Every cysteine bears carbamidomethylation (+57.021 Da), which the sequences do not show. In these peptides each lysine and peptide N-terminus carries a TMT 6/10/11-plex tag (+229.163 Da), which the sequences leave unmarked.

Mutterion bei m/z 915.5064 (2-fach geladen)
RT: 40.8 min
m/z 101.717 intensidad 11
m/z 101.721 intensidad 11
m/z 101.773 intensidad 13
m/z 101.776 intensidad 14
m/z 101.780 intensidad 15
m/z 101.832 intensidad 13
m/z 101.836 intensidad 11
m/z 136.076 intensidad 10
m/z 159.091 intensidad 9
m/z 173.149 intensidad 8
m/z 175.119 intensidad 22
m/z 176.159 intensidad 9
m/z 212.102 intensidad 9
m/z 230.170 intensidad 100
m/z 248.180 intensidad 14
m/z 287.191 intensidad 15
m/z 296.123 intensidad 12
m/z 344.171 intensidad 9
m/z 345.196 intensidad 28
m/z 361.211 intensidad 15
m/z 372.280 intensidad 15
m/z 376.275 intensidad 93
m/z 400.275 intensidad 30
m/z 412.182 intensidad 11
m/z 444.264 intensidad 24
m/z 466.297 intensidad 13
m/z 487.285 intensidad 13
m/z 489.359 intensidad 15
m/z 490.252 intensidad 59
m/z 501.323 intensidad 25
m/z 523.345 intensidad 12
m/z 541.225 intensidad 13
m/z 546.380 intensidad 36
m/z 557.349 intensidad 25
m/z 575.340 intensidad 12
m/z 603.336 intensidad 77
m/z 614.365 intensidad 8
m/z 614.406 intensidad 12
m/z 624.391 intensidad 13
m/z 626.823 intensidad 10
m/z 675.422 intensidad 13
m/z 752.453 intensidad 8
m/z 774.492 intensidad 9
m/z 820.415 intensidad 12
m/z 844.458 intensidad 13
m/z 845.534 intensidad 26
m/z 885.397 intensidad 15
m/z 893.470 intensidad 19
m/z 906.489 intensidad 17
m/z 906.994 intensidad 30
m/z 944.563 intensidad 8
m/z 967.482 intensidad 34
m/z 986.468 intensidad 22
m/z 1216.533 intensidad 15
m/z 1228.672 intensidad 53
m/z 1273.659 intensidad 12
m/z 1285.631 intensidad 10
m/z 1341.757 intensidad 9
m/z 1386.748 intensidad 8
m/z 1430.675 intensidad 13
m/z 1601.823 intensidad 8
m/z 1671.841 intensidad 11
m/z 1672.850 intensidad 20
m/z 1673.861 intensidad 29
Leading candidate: DVLGTEAYQTFK (high, 99%)
Calculated mass: 1828.9977 Da
Error: +0.3 ppm
Matched intensity: 30%
Bonds covered: 9 of 11
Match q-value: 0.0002
Source protein: Lysine--tRNA ligase (lysS, A0ABX6NL36)
Position in protein: 99-110
Protein's organism: Oceanidesulfovibrio marinus
Residues whose order the peaks leave open: T5-E6, A7-Y8
Peaks accounted for: 136.076 [Imm-Y], 230.170 [tag ion], 345.196 [b1], 376.275 [y1], 444.264 [b2], 523.345 [y2], 557.349 [b3], 614.365 [b4], 624.391 [y3], 752.453 [y4], 844.458 [b6], 906.994 [prec-17(2+)], 1273.659 [y9], 1386.748 [y10]
Probable co-eluting peptide: GITITSAATTCYWR, 2+, precursor 915.48. Ions: 175.119 [y1], 400.275 [b2], 501.323 [b3], 614.406 [b4], 944.563 [b8], 1216.533 [y10], 1430.675 [y12]

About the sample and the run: Sample origin: Oceanidesulfovibrio marinus. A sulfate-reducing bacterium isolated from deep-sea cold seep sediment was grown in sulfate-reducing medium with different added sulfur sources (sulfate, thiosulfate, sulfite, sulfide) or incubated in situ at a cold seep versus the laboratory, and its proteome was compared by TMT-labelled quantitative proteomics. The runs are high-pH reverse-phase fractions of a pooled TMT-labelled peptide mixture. The digest was prepared with trypsin. Setup: Q Exactive Plus, HCD.